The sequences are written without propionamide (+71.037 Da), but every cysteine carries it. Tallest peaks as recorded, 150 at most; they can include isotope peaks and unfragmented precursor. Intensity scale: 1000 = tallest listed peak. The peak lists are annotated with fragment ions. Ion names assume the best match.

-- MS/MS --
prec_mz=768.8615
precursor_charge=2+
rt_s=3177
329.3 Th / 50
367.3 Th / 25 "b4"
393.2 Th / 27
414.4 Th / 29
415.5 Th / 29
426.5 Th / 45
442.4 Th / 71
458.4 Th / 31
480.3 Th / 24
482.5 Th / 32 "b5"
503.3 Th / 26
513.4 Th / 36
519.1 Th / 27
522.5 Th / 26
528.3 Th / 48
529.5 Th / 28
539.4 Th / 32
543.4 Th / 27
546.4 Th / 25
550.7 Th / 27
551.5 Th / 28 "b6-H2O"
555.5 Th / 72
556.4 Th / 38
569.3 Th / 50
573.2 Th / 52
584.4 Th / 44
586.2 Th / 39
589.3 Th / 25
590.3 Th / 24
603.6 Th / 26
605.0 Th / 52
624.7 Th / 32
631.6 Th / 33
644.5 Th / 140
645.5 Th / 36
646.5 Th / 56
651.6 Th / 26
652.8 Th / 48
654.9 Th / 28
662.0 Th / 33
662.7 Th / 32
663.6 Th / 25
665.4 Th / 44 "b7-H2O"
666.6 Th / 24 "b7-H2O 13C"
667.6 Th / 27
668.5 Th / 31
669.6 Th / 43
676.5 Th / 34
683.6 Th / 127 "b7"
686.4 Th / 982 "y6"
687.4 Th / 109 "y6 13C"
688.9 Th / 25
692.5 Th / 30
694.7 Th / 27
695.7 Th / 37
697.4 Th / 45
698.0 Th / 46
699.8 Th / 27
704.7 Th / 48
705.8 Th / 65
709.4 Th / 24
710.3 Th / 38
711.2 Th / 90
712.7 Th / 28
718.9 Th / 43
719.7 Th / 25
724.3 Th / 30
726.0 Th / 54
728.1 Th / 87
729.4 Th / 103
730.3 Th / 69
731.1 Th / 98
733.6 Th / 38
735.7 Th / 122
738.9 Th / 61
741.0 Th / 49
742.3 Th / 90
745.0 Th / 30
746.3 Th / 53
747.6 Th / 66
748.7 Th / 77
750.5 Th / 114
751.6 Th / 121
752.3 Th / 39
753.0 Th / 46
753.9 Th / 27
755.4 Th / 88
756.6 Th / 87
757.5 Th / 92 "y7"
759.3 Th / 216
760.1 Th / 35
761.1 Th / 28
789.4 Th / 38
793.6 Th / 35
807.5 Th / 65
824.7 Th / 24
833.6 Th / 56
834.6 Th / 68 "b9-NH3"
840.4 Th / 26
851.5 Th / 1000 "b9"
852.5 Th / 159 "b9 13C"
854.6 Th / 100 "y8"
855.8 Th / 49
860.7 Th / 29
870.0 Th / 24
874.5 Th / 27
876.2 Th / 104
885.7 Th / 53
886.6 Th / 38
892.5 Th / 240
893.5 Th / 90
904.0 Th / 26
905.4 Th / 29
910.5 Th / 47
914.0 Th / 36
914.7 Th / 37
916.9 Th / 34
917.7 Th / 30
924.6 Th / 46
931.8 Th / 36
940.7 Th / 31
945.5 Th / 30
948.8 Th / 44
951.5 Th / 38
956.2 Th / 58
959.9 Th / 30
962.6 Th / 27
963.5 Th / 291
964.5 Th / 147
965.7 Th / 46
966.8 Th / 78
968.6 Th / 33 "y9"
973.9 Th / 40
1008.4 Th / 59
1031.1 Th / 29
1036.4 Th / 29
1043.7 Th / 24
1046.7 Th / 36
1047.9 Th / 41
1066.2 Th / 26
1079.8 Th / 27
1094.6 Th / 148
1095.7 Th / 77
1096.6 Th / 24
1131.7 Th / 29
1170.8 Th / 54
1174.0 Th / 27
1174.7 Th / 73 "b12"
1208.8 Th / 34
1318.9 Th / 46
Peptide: PGLVDSNPAPPESQE, almost certain, 99%
Modifications: none; Formula: C65H101N17O26; Calculated monoisotopic mass: 1535.7104 Da; Share of listed intensity explained: 30%; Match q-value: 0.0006; Protein: Cytochrome c oxidase copper chaperone (COX17, Q14061); Residues: 2-16; Measured neutral mass: 1535.708 Da; Cleavage: one end was not made by the enzyme; Stretches of unproven order: P1-V4, P10-E12, S13-E15

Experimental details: Taxonomy: Homo sapiens. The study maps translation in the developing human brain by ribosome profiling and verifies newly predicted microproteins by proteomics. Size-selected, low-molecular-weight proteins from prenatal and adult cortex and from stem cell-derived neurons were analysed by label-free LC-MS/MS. The sample: material: neurons. The peptides result from digestion with trypsin. For these measurements the instrument was LTQ Orbitrap Velos and fragmentation was done by CID. MS2 resolution: low (0.5 m/z tolerance).